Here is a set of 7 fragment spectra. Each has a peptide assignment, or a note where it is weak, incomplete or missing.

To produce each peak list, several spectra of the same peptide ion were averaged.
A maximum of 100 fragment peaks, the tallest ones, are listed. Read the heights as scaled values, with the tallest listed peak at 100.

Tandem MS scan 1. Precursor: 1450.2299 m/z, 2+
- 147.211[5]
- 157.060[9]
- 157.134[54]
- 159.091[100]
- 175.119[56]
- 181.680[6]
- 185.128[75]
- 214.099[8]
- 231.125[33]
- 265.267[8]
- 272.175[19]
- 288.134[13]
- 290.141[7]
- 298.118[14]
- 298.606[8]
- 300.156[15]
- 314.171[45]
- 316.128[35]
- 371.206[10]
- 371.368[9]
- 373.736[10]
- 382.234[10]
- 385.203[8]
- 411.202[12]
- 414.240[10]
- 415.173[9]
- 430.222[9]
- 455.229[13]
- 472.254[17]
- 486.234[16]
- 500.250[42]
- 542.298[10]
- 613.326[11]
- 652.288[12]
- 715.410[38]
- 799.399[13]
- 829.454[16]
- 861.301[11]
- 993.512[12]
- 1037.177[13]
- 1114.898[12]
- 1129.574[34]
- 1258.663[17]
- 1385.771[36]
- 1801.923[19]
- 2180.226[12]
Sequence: ALEWLADIWWDDKKHYNPSLKDR
Match probability: 99%
Competing matches: none
Labelled peaks: 157.134 (a2) | 159.091 (imm(W)) | 175.119 (y1) | 185.128 (b2) | 288.134 (int(EW-CO)) | 298.118 (int(EW-H2O)) | 300.156 (int(LAD)) | 314.171 (b3) | 316.128 (int(EW)) | 371.206 (int(WLA)) | 415.173 (int(HYN)) | 472.254 (a4) | 486.234 (int(WLAD)) | 500.250 (b4) | 542.298 (int(LEWL)) | 715.410 (y6) | 799.399 (b7) | 829.454 (y7) | 1129.574 (y9) | 1385.771 (y11)

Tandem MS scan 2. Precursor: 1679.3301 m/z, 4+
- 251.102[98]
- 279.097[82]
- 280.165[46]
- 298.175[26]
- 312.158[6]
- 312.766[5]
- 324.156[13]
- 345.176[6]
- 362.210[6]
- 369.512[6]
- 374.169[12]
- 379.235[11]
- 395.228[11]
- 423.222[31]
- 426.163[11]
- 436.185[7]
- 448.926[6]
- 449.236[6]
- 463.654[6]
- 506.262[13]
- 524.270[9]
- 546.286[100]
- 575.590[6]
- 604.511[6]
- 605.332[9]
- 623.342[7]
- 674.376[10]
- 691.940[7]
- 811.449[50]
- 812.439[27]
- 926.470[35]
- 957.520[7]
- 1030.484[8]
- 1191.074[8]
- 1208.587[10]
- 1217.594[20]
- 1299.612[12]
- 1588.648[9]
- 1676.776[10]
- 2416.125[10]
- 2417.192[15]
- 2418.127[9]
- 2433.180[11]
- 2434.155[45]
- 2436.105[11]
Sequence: DYFPEPVTVSWNSGALTSGVHTFPAVLQSSGLYSLSSVVTVPSSSLGTQTYIC[Carbamidomethyl]NVN[Deamidated]HKPSNTK
Match probability: 60%
Competing matches: anything else (40%)
Labelled peaks: 251.102 (a2) | 279.097 (b2) | 280.165 (int(PVT-H2O)) | 298.175 (int(PVT)) | 324.156 (int(PEP)) | 345.176 (y3-NH3) | 362.210 (y3) | 374.169 (int(FPE)) | 423.222 (int(PEPV)) | 426.163 (b3) | 449.236 (y4) | 506.262 (int(QTYI)) | 524.270 (int(PEPVT)) | 546.286 (y5) | 623.342 (int(PEPVTV)) | 674.376 (y6) | 811.449 (y7) | 812.439 (y7 isotope) | 926.470 (y8) | 1030.484 (b9-H2O) | 1208.587 (y22-H2O++) | 1217.594 (y22++) | 1299.612 (y11) | 1676.776 (y14) | 2416.125 (y22-H2O) | 2417.192 (y22-NH3) | 2434.155 (y22)

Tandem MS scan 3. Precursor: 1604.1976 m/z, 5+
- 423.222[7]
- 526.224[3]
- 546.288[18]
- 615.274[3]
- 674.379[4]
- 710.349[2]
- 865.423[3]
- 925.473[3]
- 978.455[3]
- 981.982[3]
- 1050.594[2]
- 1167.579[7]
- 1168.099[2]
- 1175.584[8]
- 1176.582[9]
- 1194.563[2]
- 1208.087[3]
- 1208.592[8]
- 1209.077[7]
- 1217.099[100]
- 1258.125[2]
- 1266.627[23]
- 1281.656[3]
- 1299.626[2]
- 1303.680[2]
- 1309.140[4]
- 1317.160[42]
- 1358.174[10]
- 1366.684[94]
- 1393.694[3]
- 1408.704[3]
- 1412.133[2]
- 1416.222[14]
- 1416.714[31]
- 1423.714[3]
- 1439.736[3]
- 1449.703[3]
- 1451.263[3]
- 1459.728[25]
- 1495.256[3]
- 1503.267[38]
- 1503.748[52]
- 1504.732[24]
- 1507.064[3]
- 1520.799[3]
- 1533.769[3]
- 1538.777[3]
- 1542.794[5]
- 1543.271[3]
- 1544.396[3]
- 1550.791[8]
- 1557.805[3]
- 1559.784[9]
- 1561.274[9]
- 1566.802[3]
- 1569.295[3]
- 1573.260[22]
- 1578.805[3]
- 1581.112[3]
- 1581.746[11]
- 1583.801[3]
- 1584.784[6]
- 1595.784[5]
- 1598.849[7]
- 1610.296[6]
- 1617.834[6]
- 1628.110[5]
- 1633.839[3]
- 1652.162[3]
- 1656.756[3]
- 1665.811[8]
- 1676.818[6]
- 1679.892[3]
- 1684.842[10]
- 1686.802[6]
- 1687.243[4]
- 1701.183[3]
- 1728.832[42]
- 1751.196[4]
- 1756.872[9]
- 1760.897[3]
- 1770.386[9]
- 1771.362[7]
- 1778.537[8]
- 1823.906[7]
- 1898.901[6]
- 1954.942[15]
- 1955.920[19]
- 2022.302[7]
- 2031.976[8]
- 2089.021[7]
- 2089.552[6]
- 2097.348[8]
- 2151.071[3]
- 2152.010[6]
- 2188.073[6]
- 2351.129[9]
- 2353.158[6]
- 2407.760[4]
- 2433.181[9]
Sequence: STSGGTAALGC[Carbamidomethyl]LVKDYFPEPVTVSWN[Deamidated]SGALTSGVHTFPAVLQSSGLYSLSSVVTVPSSSLGTQTYIC[Carbamidomethyl]NVNHKPSNTK
Match probability: 60%
Competing matches: STSGGTAALGC[Carbamidomethyl]LVKDYFPEPVTVSWNSGALTSGVHTFPAVLQ[Deamidated]SSGLYSLSSVVTVPSSSLGTQTYIC[Carbamidomethyl]NVNHKPSNTK (30%)
The fragments leave the site open.
Labelled peaks under the best match: 423.222 (int(PEPV)) | 546.288 (y5) | 615.274 (b8-H2O) | 674.379 (y6) | 925.473 (y8) | 1167.579 (b23-NH3++) | 1168.099 (b23-NH3++ isotope) | 1175.584 (b13) | 1176.582 (b13 isotope) | 1208.087 (y22-H2O++) | 1208.592 (y22-NH3++) | 1209.077 (y22-NH3++ isotope) | 1217.099 (y22++) | 1258.125 (y23-NH3++) | 1266.627 (y23++) | 1303.680 (b14) | 1317.160 (y24++) | 1358.174 (y25-NH3++) | 1366.684 (y25++) | 1393.694 (y12-H2O) | 1416.222 (y26++) | 1416.714 (y26++ isotope) | 1451.263 (y27-NH3++) | 1459.728 (y27++) | 1503.267 (y28++) | 1503.748 (y28++ isotope) | 1550.791 (y29-H2O++) | 1557.805 (y13-NH3) | 1559.784 (y29++) | 1581.746 (b16) | 1584.784 (b31++) | 1633.839 (b48+++) | 1656.756 (b33++) | 1684.842 (y31++) | 1728.832 (b17) | 1760.897 (y33-H2O++) | 1898.901 (b37++) | 1954.942 (b19) | 1955.920 (b19 isotope) | 2089.021 (b41++) | 2089.552 (b41++ isotope) | 2151.071 (b21) | 2188.073 (b43-NH3++) | 2351.129 (b23) | 2353.158 (y44++) | 2433.181 (y22)

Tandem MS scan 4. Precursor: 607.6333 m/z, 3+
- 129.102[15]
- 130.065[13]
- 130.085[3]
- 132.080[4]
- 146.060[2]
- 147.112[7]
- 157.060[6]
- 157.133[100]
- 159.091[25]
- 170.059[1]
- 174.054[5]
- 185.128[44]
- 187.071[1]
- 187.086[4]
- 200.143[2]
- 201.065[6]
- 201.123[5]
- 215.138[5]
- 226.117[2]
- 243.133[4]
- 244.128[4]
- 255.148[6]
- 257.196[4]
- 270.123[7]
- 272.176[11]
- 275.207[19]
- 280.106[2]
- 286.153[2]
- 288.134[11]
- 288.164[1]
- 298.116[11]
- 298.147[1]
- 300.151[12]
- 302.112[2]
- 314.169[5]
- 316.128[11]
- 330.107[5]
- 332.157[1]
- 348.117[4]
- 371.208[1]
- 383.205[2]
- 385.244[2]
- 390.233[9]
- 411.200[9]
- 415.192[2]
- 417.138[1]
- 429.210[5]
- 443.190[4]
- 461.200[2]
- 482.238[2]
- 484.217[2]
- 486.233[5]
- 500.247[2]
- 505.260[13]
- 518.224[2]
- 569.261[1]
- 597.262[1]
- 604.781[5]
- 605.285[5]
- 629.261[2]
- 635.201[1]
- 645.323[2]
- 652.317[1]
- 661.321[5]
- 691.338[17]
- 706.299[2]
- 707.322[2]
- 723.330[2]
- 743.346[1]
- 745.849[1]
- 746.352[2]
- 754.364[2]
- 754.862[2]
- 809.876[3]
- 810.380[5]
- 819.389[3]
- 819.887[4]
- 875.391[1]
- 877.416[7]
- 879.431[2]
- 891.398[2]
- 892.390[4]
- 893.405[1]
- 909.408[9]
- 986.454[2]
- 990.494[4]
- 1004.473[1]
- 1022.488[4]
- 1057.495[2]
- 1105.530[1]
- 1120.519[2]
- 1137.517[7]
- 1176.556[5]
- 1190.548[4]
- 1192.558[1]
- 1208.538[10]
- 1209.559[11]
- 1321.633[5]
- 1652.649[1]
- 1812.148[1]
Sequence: ALEWLADIW[Oxidation]W[Oxidation]DDKK
Match probability: 99%
Competing matches: none
Labelled peaks: 129.102 (y1-H2O) | 130.085 (y1-NH3) | 147.112 (y1) | 157.133 (a2) | 159.091 (imm(W)) | 185.128 (b2) | 187.071 (int(AD)) | 215.138 (int(LE-CO)) | 243.133 (int(LE)) | 244.128 (y4-H2O++) | 257.196 (y2-H2O) | 275.207 (y2) | 288.134 (int(EW-CO)) | 298.116 (int(EW-H2O)) | 300.151 (int(LAD)) | 314.169 (b3) | 316.128 (int(EW)) | 371.208 (int(WLA)) | 390.233 (y3) | 411.200 (int(LEW-H2O)) | 429.210 (int(LEW)) | 482.238 (b4-H2O) | 486.233 (int(WLAD)) | 500.247 (b4) | 505.260 (y4) | 569.261 (y8++) | 604.781 (y9++) | 605.285 (y9++ isotope) | 635.201 (int(W[Oxidation]W[Oxidation]DD)) | 652.317 (y10-H2O++) | 661.321 (y10++) | 745.849 (y11-NH3++) | 746.352 (y11-NH3++ isotope) | 754.364 (y11++) | 754.862 (y11++ isotope) | 809.876 (y12-H2O++) | 810.380 (y12-H2O++ isotope) | 891.398 (y6-H2O) | 909.408 (y6) | 1004.473 (y7-H2O) | 1022.488 (y7) | 1137.517 (y8) | 1190.548 (y9-H2O) | 1321.633 (y10)

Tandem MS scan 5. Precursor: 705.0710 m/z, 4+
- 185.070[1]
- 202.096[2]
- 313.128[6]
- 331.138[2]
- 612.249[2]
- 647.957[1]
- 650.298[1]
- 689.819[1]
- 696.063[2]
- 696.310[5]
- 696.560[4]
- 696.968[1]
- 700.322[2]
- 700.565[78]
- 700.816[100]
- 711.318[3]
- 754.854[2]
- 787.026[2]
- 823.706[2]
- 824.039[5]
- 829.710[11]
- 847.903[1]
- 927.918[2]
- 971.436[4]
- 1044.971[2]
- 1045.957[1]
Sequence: W[Oxidation]QQGNVFSC[Carbamidomethyl]SVMHEALHNHYTQK
Match probability: 90%
Competing matches: none
Labelled peaks: 313.128 (b2-H2O) | 331.138 (b2) | 612.249 (b5-H2O) | 647.957 (y16+++) | 700.565 (prec-H2O++++) | 700.816 (prec-NH3++++) | 711.318 (b6-H2O) | 754.854 (y12++) | 787.026 (y20+++) | 829.710 (y21+++) | 847.903 (y14++) | 927.918 (y15++) | 971.436 (y16++) | 1044.971 (y17++)

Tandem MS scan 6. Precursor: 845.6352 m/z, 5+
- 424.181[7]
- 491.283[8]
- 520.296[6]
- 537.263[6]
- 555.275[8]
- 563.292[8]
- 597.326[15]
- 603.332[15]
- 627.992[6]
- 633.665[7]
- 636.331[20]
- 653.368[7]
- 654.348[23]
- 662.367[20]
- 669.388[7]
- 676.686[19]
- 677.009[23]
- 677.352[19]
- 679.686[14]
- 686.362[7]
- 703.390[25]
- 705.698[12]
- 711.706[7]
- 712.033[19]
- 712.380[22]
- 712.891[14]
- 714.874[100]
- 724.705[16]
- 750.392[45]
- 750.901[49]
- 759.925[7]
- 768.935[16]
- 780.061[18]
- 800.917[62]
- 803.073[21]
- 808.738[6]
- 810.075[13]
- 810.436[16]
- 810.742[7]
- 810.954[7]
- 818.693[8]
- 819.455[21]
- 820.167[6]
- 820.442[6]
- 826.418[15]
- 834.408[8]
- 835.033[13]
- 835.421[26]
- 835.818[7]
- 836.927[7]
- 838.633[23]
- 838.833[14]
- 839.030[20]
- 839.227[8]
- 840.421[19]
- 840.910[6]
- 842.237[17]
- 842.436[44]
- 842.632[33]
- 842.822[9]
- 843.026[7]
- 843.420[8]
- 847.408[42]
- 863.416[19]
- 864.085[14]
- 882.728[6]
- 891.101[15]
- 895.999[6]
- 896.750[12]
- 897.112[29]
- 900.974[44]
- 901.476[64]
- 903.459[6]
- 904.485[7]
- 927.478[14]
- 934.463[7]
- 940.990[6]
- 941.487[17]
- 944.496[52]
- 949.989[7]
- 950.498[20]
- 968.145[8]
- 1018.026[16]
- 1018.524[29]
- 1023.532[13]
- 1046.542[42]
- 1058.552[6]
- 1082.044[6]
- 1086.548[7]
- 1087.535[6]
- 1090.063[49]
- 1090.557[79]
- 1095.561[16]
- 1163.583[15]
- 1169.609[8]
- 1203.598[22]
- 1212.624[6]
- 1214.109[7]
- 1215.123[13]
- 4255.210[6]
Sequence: ESGPALVKPTQTLTLTC[Carbamidomethyl]TFSGFSLSTAGM[Oxidation]SVGWIRQPPGK
Match probability: 85%
Competing matches: anything else (15%)
Labelled peaks: 424.181 (b5-H2O) | 491.283 (y8++) | 537.263 (b6-H2O) | 555.275 (b6) | 563.292 (y16+++) | 636.331 (b7-H2O) | 654.348 (b7) | 677.352 (y12-H2O++) | 686.362 (y12++) | 703.390 (b14-H2O++) | 714.874 (y13++) | 750.392 (y14++) | 750.901 (y14++ isotope) | 759.925 (b15-H2O++) | 768.935 (b15++) | 800.917 (y15++) | 810.954 (b16-NH3++) | 819.455 (b16++) | 835.421 (y16-H2O++) | 842.237 (prec-NH3^5) | 842.436 (prec-NH3^5 isotope) | 842.632 (prec-NH3^5 2nd isotope) | 842.822 (prec-NH3^5 3rd isotope) | 900.974 (y17++) | 901.476 (y17++ isotope) | 934.463 (y26+++) | 940.990 (b18-H2O++) | 941.487 (b18-NH3++) | 944.496 (y18++) | 949.989 (b18++) | 968.145 (y27+++) | 1018.026 (y19++) | 1018.524 (y19++ isotope) | 1023.532 (b19++) | 1046.542 (y20++) | 1086.548 (b21-H2O++) | 1090.063 (y21++) | 1090.557 (y21++ isotope) | 1095.561 (b21++) | 1163.583 (y22++) | 1203.598 (b23-H2O++) | 1212.624 (b23++) | 1214.109 (y23++)

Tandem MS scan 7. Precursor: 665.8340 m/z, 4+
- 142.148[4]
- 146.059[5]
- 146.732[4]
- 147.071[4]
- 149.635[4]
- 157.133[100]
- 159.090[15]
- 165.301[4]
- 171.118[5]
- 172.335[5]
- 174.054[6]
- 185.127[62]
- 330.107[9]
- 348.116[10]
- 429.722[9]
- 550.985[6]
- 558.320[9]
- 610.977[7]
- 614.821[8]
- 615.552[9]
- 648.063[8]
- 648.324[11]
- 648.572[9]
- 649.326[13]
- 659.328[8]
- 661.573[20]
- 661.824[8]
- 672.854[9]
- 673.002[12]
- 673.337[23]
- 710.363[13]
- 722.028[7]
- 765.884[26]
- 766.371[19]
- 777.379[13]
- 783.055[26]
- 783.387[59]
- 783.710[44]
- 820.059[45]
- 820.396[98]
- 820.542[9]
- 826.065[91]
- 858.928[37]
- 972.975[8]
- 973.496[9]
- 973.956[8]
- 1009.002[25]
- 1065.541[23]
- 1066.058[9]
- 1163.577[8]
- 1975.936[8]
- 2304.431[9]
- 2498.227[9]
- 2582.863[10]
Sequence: ALEW[Oxidation]LADIW[Oxidation]WDDKKHYNPSLK
Match probability: 85%
Competing matches: anything else (15%)
Labelled peaks: 157.133 (a2) | 159.090 (imm(W)) | 185.127 (b2) | 429.722 (y7++) | 558.320 (y5) | 648.063 (y20++++) | 648.324 (y20++++ isotope) | 648.572 (y20++++ 2nd isotope) | 661.573 (prec-NH3++++) | 661.824 (prec-NH3++++ isotope) | 672.854 (y11++) | 765.884 (y12++) | 783.055 (y18+++) | 783.387 (y18+++ isotope) | 783.710 (y18+++ 2nd isotope) | 826.065 (y19+++)

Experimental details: Peptides were fragmented with HCD.